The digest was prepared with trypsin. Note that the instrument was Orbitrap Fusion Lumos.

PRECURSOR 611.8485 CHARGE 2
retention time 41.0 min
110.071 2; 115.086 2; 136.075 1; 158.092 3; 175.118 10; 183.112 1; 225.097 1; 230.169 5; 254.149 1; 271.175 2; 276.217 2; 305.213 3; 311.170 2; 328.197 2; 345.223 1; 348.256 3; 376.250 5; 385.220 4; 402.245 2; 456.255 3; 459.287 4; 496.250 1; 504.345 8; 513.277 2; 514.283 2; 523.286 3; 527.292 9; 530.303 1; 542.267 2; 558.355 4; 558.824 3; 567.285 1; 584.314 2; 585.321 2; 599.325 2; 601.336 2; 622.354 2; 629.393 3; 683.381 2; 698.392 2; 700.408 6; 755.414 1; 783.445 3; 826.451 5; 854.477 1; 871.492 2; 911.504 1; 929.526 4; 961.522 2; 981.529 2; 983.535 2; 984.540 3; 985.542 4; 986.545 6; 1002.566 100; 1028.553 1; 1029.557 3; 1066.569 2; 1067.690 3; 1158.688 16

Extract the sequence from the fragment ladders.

Precursor: m/z 611.8485; charge: 2+; neutral mass: 1221.682 Da.

y ions in order from the C-terminus, measured from water plus a proton (19.018):
y1 175.118: +156.100 = R
y3 345.223: +170.105 = possibly A + V, or G + L/I (order not shown)
y4 402.245: +57.022 = G
y5 530.303: +128.058 = Q
y6 601.336: +71.033 = A
y7 700.408: +99.072 = V
Delta mass, final y ion to intact peptide (MH+): 522.28 = possibly A + M(+15.99), or M + S, after taking off the terminal +304.21 (order not shown)

Take a proton (1.007) as the start and read the b series from the N-terminus:
b1 376.250: +375.243 = A with the terminal +304.21
b2 523.286: +147.036 = M(+15.99)
b3 622.354: +99.068 = V

Sequence with mass gaps: (tmtpro)-AM(ox)VAQG(170.105 Da)R.

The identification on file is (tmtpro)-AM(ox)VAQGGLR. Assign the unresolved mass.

- GL: calculated 170.106, observed 170.105
The whole peptide comes to 1221.682 Da, against 1221.682 measured.

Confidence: high
Fragment assignments: y1 175.118, y7 700.408, b1 376.250, y4-NH3 385.220, b3-CH4SO 558.355, b2-CH4SO 459.287, y1-NH3 158.092, whole tag 305.213, b2 523.286, b4-CH4SO 629.393, a1 348.256, y8-CH4SO 783.445, y7-NH3 683.381, y6 601.336, y5-NH3 513.277, y3-NH3 328.197, b7-CH4SO 871.492, y2-NH3 271.175, b3 622.354, y4 402.245, y6-NH3 584.314, y5 530.303, y3 345.223